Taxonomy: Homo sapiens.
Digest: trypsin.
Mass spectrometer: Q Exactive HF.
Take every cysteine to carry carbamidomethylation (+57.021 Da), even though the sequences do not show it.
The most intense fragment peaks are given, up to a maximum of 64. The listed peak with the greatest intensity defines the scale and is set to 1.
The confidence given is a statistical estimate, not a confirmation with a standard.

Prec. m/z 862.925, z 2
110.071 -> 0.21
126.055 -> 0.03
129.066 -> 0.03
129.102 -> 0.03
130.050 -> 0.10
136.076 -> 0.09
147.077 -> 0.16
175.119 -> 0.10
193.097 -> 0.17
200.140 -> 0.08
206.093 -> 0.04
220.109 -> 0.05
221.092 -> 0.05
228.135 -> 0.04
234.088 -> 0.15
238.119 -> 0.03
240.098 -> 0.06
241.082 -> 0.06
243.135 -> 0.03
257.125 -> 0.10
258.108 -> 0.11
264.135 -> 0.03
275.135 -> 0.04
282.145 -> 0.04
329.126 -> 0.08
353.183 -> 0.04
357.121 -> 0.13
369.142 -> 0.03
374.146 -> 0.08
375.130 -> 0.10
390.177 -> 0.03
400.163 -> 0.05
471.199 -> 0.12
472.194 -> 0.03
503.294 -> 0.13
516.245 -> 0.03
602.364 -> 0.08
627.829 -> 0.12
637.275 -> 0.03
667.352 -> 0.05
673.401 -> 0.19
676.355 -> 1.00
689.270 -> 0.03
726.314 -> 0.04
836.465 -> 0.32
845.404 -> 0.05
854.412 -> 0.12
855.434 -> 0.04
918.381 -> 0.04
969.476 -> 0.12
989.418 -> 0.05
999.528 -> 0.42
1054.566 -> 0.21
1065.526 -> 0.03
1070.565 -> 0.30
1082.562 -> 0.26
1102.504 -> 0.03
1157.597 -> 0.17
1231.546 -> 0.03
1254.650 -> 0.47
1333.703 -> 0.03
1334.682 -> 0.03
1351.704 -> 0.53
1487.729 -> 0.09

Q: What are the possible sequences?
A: GYH[Oxidation]PPSAYYAVSQLR
P(correct): 90%

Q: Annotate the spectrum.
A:
* 175.119 = y1
* 503.294 = y4
* 602.364 = y5
* 673.401 = y6
* 836.465 = y7
* 999.528 = y8
* 1070.565 = y9
* 1157.597 = y10
* 1254.650 = y11
* 627.829 = y11 2+
* 1351.704 = y12
* 676.355 = y12 2+
* 221.092 = b2
* 374.146 = b3
* 471.199 = b4
* 1333.703 = y12-H2O
* 1334.682 = y12-NH3
* 667.352 = y12-H2O 2+
* 1487.729 = y13-NH3
* 637.275 = b6-H2O
* 193.097 = a2
* 854.412 = p-NH3 2+
* 264.135 = internal PPS-H2O
* 282.145 = internal PPS
* 353.183 = internal PPSA
* 516.245 = internal PPSAY
* 110.071 = imm. H
* 136.076 = imm. Y

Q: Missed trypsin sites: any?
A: No, none.

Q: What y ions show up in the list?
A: y1, y4, y5, y6, y7, y8, y9, y10, y11 and y12.

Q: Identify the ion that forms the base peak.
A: The ion y12 2+ gives the peak at m/z 676.355; it corresponds to the last 12 residues (PPSAYYAVSQLR), charge 2+.